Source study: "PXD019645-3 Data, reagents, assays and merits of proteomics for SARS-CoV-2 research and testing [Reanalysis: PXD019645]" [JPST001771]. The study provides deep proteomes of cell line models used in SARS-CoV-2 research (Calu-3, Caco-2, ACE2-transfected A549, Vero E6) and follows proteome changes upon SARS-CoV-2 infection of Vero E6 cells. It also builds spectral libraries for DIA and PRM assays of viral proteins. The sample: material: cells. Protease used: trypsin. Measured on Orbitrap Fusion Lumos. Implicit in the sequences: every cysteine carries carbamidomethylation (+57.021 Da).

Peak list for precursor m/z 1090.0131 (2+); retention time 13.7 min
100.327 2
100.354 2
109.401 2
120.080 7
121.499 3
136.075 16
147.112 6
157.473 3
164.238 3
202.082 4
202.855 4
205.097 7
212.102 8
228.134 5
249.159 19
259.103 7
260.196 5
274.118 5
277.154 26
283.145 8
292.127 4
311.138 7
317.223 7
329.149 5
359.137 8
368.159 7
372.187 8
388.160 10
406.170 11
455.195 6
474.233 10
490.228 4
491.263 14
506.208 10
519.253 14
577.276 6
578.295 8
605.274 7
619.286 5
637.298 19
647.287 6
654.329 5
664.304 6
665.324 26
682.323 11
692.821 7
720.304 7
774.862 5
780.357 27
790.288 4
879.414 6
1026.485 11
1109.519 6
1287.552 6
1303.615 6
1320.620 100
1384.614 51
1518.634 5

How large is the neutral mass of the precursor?
2178.012 Da, calculated as (m/z − 1.00728) × 2.

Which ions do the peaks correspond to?
y1+ 147.112; y2+ 260.196; y4+ 491.263; y5+ 578.295; y6+ 665.324; y7+ 780.357; y8+ 879.414; y9+ 1026.485; y11+ 1287.552; y12+ 1384.614; y12++ 692.821; b2+ 277.154; b6+ 682.323; y4-NH3+ 474.233; y10-CH4SO+ 1109.519; y12-CH4SO+ 1320.620; b6-H2O+ 664.304; a2+ 249.159; int. SN 202.082; int. FG 205.097; int. PN 212.102; int. NI 228.134; int. GSN 259.103; int. FGS-H2O 274.118; int. YF-CO 283.145; int. FGS 292.127; int. YF 311.138; int. PNM(+15.99) 359.137; int. YFG 368.159; int. GSNI 372.187; int. FGSN 406.170; int. YFGS 455.195; int. PNM(+15.99)F 506.208; int. PNM(+15.99)FV 605.274; int. PNM(+15.99)FVD 720.304; imm F 120.080; imm Y 136.075

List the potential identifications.
IYFGSNIPNM(+15.99)FVDSSCALK - secure, 99%

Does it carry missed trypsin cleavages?
Zero.

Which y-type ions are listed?
y1, y2, y4, y5, y6, y7, y8, y9, y11 and y12.

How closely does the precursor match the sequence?
Calculated m/z: 1090.0136; error: -0.4 ppm.